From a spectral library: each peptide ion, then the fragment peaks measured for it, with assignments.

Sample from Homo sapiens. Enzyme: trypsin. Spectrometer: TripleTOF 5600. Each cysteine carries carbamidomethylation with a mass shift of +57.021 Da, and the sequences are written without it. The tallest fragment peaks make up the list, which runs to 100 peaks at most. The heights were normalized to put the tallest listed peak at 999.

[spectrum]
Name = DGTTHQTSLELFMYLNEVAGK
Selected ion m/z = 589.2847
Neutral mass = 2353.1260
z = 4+
• 86.095;721 <L/I immonium>
• 104.050;240
• 110.075;135
• 120.078;999 <F immonium>
• 136.074;691 <Y immonium>
• 201.122;169 <internal SL>
• 204.132;169 <y2>
• 228.132;213 <internal LN>
• 229.107;246
• 243.133;323 <internal LE>
• 244.090;203 <internal NE>
• 251.118;203 <internal FM-CO>
• 274.183;163
• 275.167;654 <y3>
• 279.114;135 <internal FM>
• 284.145;136
• 312.151;136
• 343.154;246
• 374.216;135
• 374.239;308 <y4>
• 391.204;188
• 405.666;169 <b8-H2O²⁺>
• 411.209;136
• 466.227;203
• 478.249;136
• 503.282;135 <y5>
• 526.730;238 <b10-H2O²⁺>
• 535.739;372 <b10²⁺>
• 569.312;135
• 593.287;136
• 600.295;391 <y6-NH3>
• 617.302;478
• 617.334;650 <y6>
• 629.239;170
• 640.264;339 <b6>
• 670.403;179
• 694.353;213 <y18³⁺>
• 705.320;204
• 714.329;145
• 730.390;417
• 741.305;136 <b7>
• 792.342;145
• 808.392;179
• 810.332;449 <b8-H2O>
• 828.347;271 <b8>
• 829.334;145
• 876.444;339 <y8-NH3>
• 893.422;203
• 893.486;715 <y8>
• 898.433;154
• 923.420;246 <b9-H2O>
• 941.435;358 <b9>
• 955.479;135
• 1024.503;290 <y9>
• 1042.480;145 <a10>
• 1052.473;246 <b10-H2O>
• 1053.458;169 <b10-NH3>
• 1070.448;626
• 1070.471;444 <b10>
• 1071.500;654
• 1165.510;212
• 1183.499;203
• 1183.603;203
• 1184.572;281
• 1330.615;170 <b12>
Reliability: near certain